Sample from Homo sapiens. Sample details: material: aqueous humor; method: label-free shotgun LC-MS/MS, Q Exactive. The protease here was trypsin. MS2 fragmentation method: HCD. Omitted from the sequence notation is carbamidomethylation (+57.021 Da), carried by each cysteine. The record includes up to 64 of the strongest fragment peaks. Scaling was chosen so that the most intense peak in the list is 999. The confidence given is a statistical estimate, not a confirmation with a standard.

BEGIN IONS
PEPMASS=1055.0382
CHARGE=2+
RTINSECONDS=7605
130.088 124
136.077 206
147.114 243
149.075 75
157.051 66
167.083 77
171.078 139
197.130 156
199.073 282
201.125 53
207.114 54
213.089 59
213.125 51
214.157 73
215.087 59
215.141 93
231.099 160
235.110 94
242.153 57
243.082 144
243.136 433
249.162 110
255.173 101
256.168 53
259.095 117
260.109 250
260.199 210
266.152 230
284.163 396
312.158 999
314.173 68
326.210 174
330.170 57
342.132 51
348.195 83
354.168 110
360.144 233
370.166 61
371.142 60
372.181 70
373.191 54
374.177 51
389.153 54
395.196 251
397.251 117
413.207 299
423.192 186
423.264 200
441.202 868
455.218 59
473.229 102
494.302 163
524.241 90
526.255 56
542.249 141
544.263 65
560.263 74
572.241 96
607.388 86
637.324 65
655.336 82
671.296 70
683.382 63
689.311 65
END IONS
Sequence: TDLEMQIEGLNEELAYLK
P(correct): 0.70
Runners-up: something else, probability 0.30
Precursor neutral mass: 2108.062 Da
What each peak is: 312.158 = b3-H2O, 441.202 = b4-H2O, 199.073 = b2-H2O, 147.114 = y1, 260.199 = y2, 136.077 = imm Y, 423.264 = y3, 494.302 = y4, 130.088 = y1-NH3, 354.168 = int(EEL-H2O), 572.241 = b5-H2O, 607.388 = y5, 348.195 = int(LAY), 372.181 = int(EEL), 314.173 = int(ELA), 371.142 = int(EMQ-H2O), 330.170 = b3, 373.191 = int(MQI), 389.153 = int(EMQ), 374.177 = int(LEM)